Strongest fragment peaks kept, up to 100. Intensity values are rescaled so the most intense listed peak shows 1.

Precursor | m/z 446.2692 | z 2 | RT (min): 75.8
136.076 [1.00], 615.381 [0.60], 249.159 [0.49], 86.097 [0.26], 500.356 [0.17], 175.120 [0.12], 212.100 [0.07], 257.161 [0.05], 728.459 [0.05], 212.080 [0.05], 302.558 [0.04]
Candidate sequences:
* YLDLIVR (98%)
Modified residues: none; Theoretical neutral mass: 890.5226 Da; Intensity explained: 94%
Peak assignments:
136.076 → immonium Y
615.381 → y5
249.159 → a2
86.097 → immonium L/I
500.356 → y4
175.120 → y1
257.161 → y2-17
728.459 → y6

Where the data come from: The biological material was derived from Microbacterium sp. Proteins separated briefly by SDS-PAGE, excised as polyacrylamide bands, trypsin-digested; peptides analysed by nanoLC-MS/MS on a Q Exactive HF with a 180-min gradient. Sample details: strain: Viu2A. Peptides were produced with trypsin as the protease. Measured on Q Exactive HF.